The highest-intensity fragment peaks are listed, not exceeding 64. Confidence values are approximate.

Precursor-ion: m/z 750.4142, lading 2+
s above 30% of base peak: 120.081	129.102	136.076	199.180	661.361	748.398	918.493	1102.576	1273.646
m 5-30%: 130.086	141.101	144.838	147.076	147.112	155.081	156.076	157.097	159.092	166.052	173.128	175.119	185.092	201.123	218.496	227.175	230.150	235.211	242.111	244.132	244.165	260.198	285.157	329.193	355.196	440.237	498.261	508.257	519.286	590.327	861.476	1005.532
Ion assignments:
748.40,y_8
1273.65,y_15
199.18,a_2
918.49,y_10
661.36,y_7
1102.58,y_12
861.48,y_9
590.33,y_6
175.12,y_1
173.13,int(LS-CO)
519.29,y_5
201.12,int(LS)
155.08,int(GP)
242.11,int(GPS)
185.09,int(PS)
1005.53,y_11
157.10,int(PS-CO)
227.18,b_2
355.20,int(PSGL)
285.16,int(IGGG)
Interpretation: IIGGGPSGLSAASGLSR
Certainty: confident
Alternative assignments: -
Modifications: none; Theoretical neutral mass: 1498.8104 Da; Error: +2.3 ppm; Explained intensity: 58%; Cleavages seen: 10 of 16; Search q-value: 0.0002; Peptide ends: one end was not made by the enzyme; Order taken from the database: S13-S16

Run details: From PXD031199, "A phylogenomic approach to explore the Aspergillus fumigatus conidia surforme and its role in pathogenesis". Sample details: material: conidial surface peptides (trypsin shaving); medium: potato dextrose agar. The proteins had been digested by trypsin. The experiment used Q Exactive HF as its mass spectrometer.